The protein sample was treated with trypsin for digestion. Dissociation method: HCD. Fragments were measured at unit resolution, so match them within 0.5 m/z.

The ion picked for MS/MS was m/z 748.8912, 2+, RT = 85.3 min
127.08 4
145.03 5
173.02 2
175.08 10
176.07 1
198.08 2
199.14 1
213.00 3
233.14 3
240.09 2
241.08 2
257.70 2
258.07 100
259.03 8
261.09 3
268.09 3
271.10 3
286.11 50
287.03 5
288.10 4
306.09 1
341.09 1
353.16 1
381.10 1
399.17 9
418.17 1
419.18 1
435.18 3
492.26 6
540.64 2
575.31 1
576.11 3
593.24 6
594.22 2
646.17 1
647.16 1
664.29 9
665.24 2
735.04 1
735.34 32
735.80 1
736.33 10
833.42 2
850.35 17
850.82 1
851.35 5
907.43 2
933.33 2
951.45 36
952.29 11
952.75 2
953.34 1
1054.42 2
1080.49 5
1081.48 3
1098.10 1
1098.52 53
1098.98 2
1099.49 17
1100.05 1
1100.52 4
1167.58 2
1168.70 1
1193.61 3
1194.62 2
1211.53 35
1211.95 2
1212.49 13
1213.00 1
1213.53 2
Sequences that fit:
1) (cam)-DLLFTDAATGFLR 65%
2) D(cam)LLFTDAATGFLR 25%
Precursor neutral mass: 1495.768 Da
Annotation for the leading candidate:
258.07 → a2
1098.52 → y10
286.11 → b2
951.45 → y9
1211.53 → y11
735.34 → y7
850.35 → y8
952.29 → y9 M+1
175.08 → y1
664.29 → y6
399.17 → b3
593.24 → y5
492.26 → y4
145.03 → a1
1080.49 → y10-H2O
288.10 → y2
1193.61 → y11-H2O
271.10 → y2-NH3
435.18 → y3
268.09 → b2-H2O
173.02 → b1
665.24 → y6 M+1
594.22 → y5 M+1